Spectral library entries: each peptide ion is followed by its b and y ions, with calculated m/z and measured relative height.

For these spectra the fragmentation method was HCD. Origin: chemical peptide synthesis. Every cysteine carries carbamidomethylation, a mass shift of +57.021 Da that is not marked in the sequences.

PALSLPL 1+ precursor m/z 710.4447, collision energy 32
[169.097,0.483] [b2]
[229.155,0.467] [y2]
[282.181,0.600] [b3]
[342.239,0.083] [y3]
[369.213,1.000] [b4]
[482.297,0.367] [b5]

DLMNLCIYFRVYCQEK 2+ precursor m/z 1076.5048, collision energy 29
[147.113,0.260] [y1]
[229.118,0.510] [b2]
[360.159,0.250] [b3]
[474.202,0.480] [b4]
[564.245,0.450] [y4]
[587.286,0.420] [b5]
[727.308,0.250] [y5]
[783.366,0.240] [y11++]
[896.929,0.970] [y13++]
[962.449,0.940] [y14++]
[982.477,0.330] [y7]
[1003.452,0.200] [b15++]
[1018.991,1.000] [y15++]
[1129.546,0.320] [y8]
[1292.609,0.920] [y9]
[1405.693,0.730] [y10]
[1425.702,0.290] [b11]
[1565.724,0.910] [y11]
[1678.808,0.280] [y12]
[1748.796,0.310] [b13]

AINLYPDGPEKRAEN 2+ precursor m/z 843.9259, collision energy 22
[299.171,0.020] [b3]
[412.255,0.030] [b4]
[575.319,0.030] [b5]
[751.865,0.020] [y13++]
[787.398,0.010] [b7]
[844.420,1.000] [b8]
[900.453,0.030] [y8]
[1112.533,0.060] [y10]